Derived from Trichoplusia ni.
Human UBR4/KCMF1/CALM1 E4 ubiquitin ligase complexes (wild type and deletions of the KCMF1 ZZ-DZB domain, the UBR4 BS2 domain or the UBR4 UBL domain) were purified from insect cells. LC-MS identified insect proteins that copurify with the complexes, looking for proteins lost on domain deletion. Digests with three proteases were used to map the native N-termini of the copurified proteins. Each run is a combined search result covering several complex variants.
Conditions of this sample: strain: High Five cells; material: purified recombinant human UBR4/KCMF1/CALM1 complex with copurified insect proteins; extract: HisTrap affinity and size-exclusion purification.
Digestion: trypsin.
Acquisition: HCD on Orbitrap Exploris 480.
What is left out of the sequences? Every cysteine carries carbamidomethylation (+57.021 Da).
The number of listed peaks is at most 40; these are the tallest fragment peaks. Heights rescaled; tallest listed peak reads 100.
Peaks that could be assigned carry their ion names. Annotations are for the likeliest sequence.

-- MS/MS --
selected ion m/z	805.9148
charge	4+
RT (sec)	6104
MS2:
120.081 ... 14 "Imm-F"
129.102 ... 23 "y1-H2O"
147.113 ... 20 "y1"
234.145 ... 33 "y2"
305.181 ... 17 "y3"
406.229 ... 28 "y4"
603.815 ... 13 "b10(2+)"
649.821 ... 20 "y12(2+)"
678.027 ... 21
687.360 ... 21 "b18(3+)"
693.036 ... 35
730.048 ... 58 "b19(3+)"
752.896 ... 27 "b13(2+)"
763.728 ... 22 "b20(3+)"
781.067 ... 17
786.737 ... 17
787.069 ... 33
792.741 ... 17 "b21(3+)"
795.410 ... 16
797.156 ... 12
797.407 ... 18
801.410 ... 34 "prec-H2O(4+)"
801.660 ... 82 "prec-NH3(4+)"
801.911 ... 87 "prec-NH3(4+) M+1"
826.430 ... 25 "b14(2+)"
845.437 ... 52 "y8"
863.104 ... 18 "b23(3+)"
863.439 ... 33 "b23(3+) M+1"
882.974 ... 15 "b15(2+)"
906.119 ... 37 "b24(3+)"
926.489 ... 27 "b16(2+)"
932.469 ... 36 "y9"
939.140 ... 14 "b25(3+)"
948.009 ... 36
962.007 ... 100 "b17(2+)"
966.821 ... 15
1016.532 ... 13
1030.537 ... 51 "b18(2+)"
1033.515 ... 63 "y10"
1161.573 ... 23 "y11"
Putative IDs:
* (+43.01)-VTYGRTTLRDAINFISAHQTSPNEVTASK (0.60)
* another sequence or form (0.40)